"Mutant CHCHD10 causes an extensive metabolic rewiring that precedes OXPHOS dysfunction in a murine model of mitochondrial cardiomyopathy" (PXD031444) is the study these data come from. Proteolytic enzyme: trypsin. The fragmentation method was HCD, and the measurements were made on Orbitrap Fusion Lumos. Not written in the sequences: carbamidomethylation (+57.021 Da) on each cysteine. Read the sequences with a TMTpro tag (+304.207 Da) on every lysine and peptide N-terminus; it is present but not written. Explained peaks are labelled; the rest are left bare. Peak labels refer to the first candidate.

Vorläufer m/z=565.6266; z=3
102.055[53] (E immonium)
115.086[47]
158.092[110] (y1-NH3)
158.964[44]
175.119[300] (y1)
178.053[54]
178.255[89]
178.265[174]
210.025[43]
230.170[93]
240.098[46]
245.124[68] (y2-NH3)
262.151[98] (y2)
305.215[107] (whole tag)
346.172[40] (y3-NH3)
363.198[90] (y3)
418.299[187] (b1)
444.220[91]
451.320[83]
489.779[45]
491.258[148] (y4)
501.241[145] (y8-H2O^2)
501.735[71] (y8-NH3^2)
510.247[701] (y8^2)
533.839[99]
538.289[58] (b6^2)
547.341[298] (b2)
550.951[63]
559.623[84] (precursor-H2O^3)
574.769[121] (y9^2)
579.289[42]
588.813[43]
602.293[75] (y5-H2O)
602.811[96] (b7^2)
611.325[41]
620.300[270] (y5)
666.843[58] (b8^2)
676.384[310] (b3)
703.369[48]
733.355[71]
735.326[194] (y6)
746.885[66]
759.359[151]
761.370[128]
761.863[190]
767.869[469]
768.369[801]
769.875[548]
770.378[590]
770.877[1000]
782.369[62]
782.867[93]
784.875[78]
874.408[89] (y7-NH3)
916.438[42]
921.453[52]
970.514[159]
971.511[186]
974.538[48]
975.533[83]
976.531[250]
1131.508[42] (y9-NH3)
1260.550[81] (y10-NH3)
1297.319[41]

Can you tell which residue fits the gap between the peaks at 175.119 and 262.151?
That is a gap of 87.032, so it matches serine (S) (residue mass 87.032).

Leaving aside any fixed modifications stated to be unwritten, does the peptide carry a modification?
Nope.

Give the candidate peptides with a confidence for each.
1. LEEQRDEQTSR - 99%

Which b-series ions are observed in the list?
b1, b2, b3, b6, b7 and b8.